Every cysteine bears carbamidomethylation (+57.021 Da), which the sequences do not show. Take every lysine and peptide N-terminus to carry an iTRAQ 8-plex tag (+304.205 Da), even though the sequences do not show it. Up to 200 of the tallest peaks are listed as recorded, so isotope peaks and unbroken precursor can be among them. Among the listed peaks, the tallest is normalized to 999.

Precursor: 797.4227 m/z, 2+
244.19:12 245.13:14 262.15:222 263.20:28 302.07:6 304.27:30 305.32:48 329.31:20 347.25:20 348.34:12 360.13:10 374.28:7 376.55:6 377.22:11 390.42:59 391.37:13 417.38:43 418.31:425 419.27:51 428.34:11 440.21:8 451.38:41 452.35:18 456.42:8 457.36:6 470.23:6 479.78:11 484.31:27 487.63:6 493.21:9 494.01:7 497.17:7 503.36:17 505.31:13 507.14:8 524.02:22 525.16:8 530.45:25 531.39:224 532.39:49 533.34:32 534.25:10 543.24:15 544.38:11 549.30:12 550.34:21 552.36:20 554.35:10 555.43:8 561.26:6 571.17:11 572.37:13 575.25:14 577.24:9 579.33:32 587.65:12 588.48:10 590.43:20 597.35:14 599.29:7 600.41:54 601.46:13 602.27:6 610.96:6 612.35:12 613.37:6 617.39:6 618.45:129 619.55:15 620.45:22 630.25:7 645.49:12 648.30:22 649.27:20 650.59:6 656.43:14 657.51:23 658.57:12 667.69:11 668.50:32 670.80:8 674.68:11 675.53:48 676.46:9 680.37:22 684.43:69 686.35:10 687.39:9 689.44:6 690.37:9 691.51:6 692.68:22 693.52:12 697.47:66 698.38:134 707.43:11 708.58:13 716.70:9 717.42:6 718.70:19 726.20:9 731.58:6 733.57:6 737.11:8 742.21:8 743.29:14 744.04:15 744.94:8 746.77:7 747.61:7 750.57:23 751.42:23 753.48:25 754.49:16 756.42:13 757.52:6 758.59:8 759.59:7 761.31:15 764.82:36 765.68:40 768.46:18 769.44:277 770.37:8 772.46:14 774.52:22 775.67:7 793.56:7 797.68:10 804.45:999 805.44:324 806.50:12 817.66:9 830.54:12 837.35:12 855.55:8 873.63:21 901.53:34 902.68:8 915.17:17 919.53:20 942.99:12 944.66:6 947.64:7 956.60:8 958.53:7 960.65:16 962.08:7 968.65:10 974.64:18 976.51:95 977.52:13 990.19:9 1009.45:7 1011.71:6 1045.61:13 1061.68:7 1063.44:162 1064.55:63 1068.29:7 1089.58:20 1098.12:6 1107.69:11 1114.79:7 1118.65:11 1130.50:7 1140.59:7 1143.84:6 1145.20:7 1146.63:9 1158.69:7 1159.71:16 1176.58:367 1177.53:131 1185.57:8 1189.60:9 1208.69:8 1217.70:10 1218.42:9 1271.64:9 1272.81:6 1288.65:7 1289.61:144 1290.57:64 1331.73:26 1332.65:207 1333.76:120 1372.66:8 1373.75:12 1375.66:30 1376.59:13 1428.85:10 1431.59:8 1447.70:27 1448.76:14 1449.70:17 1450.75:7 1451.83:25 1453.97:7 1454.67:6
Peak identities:
y_2+ 262.15
a_1+ 390.42
b_1+ 418.31
b_1+ iso1 419.27
b_2+ 531.39
b_3-H2O+ 600.41
b_3-H2O+ iso1 601.46
b_3+ 618.45
b_3+ iso1 619.55
y_6+ 620.45
b_4-H2O+ 657.51
b_4-H2O+ iso1 658.57
b_4+ 675.53
b_4+ iso1 676.46
y_8+ 804.45
y_8+ iso1 805.44
y_9-H2O+ 901.53
y_9-H2O+ iso1 902.68
y_9+ 919.53
y_10+ 976.51
y_10+ iso1 977.52
y_11+ 1063.44
y_11+ iso1 1064.55
y_12+ 1176.58
y_12+ iso1 1177.53
b_11+ 1332.65
b_11+ iso1 1333.76
Top candidate: ILSGDPSSGVDSR
Posterior probability: 99%
Elemental formula: C59[13C]7H112N19[15N]O25 | Calculated monoisotopic mass: 1592.8313 Da | Error: -0.3 ppm | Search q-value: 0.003 | Residues the ladder does not order: P6-S7, S8-D11, S12-R13

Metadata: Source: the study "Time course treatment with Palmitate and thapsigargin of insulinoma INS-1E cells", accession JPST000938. The analysed material came from Rattus rattus. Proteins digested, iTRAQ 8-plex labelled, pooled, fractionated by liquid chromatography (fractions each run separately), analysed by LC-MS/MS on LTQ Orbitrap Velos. Experimental condition: material: INS-1E insulinoma cells; strain: INS-1E. Protein cleavage by trypsin. The instrument was LTQ Orbitrap Velos, and the fragmentation method was CID. Low-resolution MS/MS; allow 0.5 m/z on fragment masses.